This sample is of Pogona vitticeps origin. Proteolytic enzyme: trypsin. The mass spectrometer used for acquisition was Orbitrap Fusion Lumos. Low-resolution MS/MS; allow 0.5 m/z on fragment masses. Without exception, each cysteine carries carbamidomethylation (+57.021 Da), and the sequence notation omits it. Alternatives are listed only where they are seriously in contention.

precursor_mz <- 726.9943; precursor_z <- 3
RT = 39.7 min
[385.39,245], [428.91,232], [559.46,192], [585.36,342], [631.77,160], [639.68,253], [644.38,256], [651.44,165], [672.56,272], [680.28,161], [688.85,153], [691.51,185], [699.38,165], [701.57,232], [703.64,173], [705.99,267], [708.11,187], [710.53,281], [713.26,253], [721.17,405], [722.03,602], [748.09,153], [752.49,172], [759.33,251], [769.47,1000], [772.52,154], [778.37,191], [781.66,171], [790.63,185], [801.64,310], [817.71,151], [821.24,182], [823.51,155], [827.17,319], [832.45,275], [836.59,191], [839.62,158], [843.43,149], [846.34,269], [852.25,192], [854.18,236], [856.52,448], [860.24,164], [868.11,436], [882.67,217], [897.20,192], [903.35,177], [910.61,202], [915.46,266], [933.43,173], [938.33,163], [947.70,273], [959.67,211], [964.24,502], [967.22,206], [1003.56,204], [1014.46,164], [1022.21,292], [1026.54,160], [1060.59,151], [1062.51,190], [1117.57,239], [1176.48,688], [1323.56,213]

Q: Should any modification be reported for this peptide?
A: Negative.

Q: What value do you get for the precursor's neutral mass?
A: Taking the proton mass 1.00728 off the m/z and then multiplying by 3 gives 2177.961 Da.

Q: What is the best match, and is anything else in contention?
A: HDYVEDSSEGGFSPSPGRQK
Est. probability: 0.99

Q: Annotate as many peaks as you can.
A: y7++ 385.39, y8++ 428.91, y11++ 559.46, y5 585.36, b5 644.38, b13++ 705.99, p-H2O+++ 721.17, b6 759.33, y7 769.47, b7 or b16++ 846.34, y8 856.52, y17++ 882.67, b8 933.43, y18++ 964.24, y9 1003.56, y10 1060.59, b9 1062.51, y11 1117.57, b11 1176.48, b12 1323.56